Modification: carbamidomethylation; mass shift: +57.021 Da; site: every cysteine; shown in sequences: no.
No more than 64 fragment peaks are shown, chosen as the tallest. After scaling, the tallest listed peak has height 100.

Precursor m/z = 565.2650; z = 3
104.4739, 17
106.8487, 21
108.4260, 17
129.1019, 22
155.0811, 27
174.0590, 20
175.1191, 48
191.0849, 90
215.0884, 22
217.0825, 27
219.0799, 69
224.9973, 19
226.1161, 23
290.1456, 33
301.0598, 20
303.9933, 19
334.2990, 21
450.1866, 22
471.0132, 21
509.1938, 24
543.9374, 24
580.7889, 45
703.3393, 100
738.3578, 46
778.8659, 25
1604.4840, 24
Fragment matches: 175.1191 is y1, 290.1456 is y2, 703.3393 is y6, 580.7889 is y10++, 738.3578 is y13++, 219.0799 is b2, 155.0811 is b2-CH4SO, 191.0849 is a2, 217.0825 is internal SE
Top hit: M(+15.99)ASEVTNNKGNLEDR, 90%
Modifications: oxidation on M1
Molecular formula: C66H112N22O28S
Explained intensity: 57%
Bonds covered: 5 of 14
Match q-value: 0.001
From protein: DNA (cytosine-5)-methyltransferase 3B (Dnmt3b, O88509)
Protein positions: 425-439
Organism: Mus musculus
Observed mass: 1692.773 Da
Residues whose order the peaks leave open: M1-A2, S3-V5, T6-K9, G10-E13

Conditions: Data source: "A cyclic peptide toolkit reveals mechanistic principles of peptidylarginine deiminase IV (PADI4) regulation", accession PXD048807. Sample: Mus musculus. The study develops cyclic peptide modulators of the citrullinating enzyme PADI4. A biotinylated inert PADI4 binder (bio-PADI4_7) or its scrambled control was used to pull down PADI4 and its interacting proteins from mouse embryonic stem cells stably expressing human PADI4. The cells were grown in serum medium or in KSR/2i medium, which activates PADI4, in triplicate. Sample conditions: strain: E14 mouse embryonic stem cells; material: cell lysate; genotype: stable expression of human PADI4; extract: cyclic peptide pull-down. Cleavage enzyme: trypsin. The instrument in this experiment was Q Exactive; ions were fragmented by HCD.